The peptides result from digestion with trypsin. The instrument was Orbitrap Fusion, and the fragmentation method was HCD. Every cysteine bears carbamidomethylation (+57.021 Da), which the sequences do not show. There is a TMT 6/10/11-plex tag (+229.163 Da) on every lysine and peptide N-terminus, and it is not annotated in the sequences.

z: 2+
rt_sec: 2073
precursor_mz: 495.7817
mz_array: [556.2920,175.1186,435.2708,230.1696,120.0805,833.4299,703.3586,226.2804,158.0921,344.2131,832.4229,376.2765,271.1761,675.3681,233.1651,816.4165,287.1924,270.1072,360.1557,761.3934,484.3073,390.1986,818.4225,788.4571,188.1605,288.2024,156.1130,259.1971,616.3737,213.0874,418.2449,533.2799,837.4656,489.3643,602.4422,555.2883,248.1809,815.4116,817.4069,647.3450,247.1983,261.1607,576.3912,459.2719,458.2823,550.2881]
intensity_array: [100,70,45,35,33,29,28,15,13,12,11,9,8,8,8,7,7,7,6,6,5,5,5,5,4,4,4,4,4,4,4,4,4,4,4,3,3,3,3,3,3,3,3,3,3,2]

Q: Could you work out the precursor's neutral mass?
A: Using (m/z − 1.00728) × 2, the mass is 989.549 Da.

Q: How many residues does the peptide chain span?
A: 7 residues.

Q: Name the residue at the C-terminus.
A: Arginine, written R.

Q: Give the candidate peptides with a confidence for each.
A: {"GGPDFLR": 0.99}

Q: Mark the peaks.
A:
imm F: 120.0805
y1-NH3: 158.0921
y1: 175.1186
internal PD: 213.0874
whole tag: 230.1696
internal FL-CO: 233.1651
a1: 259.1971
internal FL: 261.1607
internal GPD: 270.1072
y2-NH3: 271.1761
b1: 287.1924
y2: 288.2024
b2: 344.2131
internal PDF: 360.1557
y3-NH3: 418.2449
y3: 435.2708
b4: 556.2920
y5: 647.3450
a5: 675.3681
b5: 703.3586

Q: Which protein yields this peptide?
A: Rho GTPase-activating protein SYDE1 (SYDE1, Q6ZW31), residues 308 to 314.